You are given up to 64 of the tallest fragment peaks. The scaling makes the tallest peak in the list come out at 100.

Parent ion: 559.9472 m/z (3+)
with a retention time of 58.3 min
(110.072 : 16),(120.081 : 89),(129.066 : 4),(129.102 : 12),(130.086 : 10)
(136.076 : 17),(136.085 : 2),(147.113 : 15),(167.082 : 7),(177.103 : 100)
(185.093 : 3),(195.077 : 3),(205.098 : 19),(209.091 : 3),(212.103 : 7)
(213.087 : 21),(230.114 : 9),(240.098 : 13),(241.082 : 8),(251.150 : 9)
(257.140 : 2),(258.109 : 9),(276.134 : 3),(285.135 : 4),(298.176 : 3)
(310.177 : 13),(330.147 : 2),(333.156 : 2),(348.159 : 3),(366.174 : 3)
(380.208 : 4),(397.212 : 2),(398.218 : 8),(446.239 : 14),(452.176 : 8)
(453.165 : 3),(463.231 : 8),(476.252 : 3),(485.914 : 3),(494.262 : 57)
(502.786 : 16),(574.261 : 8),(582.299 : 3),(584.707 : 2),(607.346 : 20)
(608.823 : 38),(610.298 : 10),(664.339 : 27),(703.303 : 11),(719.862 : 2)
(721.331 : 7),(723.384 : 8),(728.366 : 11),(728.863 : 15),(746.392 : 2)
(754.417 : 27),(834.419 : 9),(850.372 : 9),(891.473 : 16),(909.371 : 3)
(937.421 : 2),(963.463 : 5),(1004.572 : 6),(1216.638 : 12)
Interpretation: GFQEPDIHFLPSYK [high]
Modifications: none; Molecular formula: C80H112N18O22; Error: -0.1 ppm; Bonds covered: 11 of 13; Precursor neutral mass: 1676.820 Da
Interpreted peaks: y1 (147.11); y2 (310.18); y3 (397.21); y4 (494.26); y5 (607.35); y6 (754.42); y7 (891.47); y7²⁺ (446.24); y8²⁺ (502.79); y10 (1216.64); y10²⁺ (608.82); b2 (205.10); b3 (333.16); y1-H2O (129.10); y1-NH3 (130.09); y4-H2O (476.25); y11-H2O²⁺ (664.34); y12-H2O²⁺ (728.37); y12-NH3²⁺ (728.86); a2 (177.10); int. PS-H2O (167.08); int. PS (185.09); int. PD (213.09); int. QE-CO (230.11); int. QE-H2O (240.10); int. IH (251.15); int. HF-CO (257.14); int. QE (258.11); int. FQ (276.13); int. HF (285.14); int. LPS (298.18); int. PSY-H2O (330.15); int. PSY (348.16); int. IHF (398.22); int. PDIH (463.23); int. PDIHF (610.30); int. PDIHFL (723.38); imm. H (110.07); imm. F (120.08); imm. Y (136.08)

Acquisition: The specimen is from Homo sapiens. Digestion protease: trypsin. The peptide ions were fragmented by HCD.